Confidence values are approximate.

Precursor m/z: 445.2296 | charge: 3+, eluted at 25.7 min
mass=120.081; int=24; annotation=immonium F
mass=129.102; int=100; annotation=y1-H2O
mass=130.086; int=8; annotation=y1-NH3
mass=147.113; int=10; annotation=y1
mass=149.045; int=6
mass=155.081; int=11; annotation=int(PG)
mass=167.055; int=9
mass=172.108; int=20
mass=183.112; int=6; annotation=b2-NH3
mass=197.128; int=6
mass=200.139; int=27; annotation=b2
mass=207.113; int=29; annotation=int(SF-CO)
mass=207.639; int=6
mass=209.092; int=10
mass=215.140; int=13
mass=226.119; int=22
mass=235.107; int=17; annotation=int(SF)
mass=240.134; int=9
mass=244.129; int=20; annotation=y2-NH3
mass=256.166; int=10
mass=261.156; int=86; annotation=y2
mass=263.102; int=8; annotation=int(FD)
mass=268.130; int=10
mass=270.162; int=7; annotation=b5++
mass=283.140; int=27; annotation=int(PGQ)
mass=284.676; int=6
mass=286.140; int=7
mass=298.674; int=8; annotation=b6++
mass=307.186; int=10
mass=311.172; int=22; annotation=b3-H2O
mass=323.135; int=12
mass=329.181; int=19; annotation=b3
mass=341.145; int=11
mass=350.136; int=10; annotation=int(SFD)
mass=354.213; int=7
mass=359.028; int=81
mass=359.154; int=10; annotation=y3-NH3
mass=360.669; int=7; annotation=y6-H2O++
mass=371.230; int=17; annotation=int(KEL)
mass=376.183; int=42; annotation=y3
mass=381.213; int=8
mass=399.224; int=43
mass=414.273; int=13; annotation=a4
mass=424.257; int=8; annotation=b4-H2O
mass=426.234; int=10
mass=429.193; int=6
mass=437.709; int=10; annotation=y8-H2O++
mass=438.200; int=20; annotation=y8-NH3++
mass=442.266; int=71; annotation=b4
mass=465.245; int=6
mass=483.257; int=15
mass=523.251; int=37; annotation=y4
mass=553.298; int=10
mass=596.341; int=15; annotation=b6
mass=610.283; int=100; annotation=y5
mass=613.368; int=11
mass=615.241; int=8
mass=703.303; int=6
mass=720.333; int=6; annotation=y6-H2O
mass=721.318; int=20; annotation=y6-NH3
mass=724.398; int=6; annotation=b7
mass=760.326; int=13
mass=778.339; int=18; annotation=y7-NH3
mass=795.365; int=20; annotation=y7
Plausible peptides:
  AKELPGQSFDNK	99%
PTMs: none
Calculated monoisotopic mass: 1332.6674 Da
Cleavages seen: 10 of 11
Protein's organism: Homo sapiens

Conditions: organism=Homo sapiens. For digestion, trypsin was used. The data were collected using HCD fragmentation.